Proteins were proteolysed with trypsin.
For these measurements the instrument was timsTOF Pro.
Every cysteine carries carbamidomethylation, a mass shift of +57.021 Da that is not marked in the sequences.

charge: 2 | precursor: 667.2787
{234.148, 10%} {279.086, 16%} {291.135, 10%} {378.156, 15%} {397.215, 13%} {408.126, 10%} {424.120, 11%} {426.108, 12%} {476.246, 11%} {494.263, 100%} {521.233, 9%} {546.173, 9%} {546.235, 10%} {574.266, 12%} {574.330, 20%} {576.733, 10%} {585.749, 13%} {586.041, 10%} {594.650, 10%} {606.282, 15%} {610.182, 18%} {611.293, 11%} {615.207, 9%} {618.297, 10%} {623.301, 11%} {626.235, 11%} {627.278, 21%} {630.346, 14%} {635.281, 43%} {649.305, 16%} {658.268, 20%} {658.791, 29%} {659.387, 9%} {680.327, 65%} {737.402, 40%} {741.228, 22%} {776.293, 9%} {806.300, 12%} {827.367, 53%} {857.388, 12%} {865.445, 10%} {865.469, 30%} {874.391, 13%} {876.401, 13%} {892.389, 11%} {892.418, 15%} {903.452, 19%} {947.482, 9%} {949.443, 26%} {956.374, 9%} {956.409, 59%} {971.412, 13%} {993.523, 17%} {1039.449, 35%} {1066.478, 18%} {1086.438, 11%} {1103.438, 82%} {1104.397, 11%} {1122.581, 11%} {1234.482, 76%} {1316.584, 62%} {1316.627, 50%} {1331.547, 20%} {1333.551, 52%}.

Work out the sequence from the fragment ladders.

Precursor m/z 667.2787, charge 2+, neutral mass 1332.543 Da.

For the y series, read from the C-terminus and start from water plus a proton (19.018):
y2 234.148: +215.130 = possibly K + S (order not shown)
y3 397.215: +163.067 = Y
y4 494.263: +97.048 = P
y5 623.301: +129.038 = E
y6 680.327: +57.026 = G
y7 827.367: +147.040 = M(+15.99)
y8 956.409: +129.042 = E
y9 1103.438: +147.029 = M(+15.99)
y10 1234.482: +131.044 = M
Step from the final y ion to the whole peptide (MH+): 99.07 = V

What the steps support is VMM(ox)EM(ox)GEPY(215.130 Da); they leave the rest open.

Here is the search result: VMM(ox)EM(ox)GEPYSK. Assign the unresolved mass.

SK accounts for the 215.130 gap (calc. 215.127).
Its calculated mass is 1332.540 Da, and the precursor gives 1332.543.

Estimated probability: 98%
Fragment ions: 234.148 y2, 378.156 b3, 397.215 y3, 408.126 internal MM(ox)E, 424.120 internal M(ox)EM(ox), 476.246 y4-H2O, 494.263 y4, 606.282 y5-NH3, 623.301 y5, 635.281 p-CH4SO++, 658.268 p-H2O++, 680.327 y6, 827.367 y7, 956.409 y8, 1039.449 y9-CH4SO, 1086.438 y9-NH3, 1103.438 y9, 1234.482 y10, 1333.551 p